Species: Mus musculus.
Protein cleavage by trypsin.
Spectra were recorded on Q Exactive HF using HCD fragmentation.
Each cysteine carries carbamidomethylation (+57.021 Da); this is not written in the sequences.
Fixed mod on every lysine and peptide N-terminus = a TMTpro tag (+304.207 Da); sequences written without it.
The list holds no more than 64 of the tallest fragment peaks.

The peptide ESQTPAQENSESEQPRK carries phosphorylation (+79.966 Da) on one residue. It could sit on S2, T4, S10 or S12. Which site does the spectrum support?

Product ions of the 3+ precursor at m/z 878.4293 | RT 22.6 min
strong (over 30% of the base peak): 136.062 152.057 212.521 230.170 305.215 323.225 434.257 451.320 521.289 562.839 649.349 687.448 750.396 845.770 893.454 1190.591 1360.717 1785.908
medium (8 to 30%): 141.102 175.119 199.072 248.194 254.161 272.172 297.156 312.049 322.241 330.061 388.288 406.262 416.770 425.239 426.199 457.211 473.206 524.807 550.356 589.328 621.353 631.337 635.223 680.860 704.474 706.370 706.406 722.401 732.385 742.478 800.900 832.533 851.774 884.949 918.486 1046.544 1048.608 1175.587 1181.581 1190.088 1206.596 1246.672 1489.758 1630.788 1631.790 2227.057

The site is S10, that is, ESQTPAQENS(+79.97)ESEQPRK. It is S10, and not S12, that fits y6²⁺ at 524.807, y7²⁺ at 589.328 and y6 at 1048.608. Localization to S10 is in line with b4 at 750.396, b6 at 918.486 and b8 at 1175.587; localization to T4 is not. What is seen for b2 at 521.289, b3 at 649.349 and b4 at 750.396 fits S10 and does not fit S2.

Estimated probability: 99%
Labelled peaks: 451.320 (y1); 704.474 (y3); 832.533 (y4); 416.770 (y4²⁺); 1048.608 (y6); 524.807 (y6²⁺); 589.328 (y7²⁺); 434.257 (b1); 521.289 (b2); 649.349 (b3); 750.396 (b4); 918.486 (b6); 1046.544 (b7); 1175.587 (b8); 687.448 (y3-NH3); 1246.672 (y8-H3PO4); 1360.717 (y9-H3PO4); 680.860 (y9-H3PO4²⁺); 1489.758 (y10-H3PO4); 1785.908 (y13-H3PO4); 893.454 (y13-H3PO4²⁺); 631.337 (b3-H2O); 732.385 (b4-H2O); 406.262 (a1); 621.353 (a3); 722.401 (a4); 845.770 (parent-H3PO4³⁺); 254.161 (internal-PR); 297.156 (internal-PAQ); 426.199 (internal-PAQE); 305.215 (whole tag)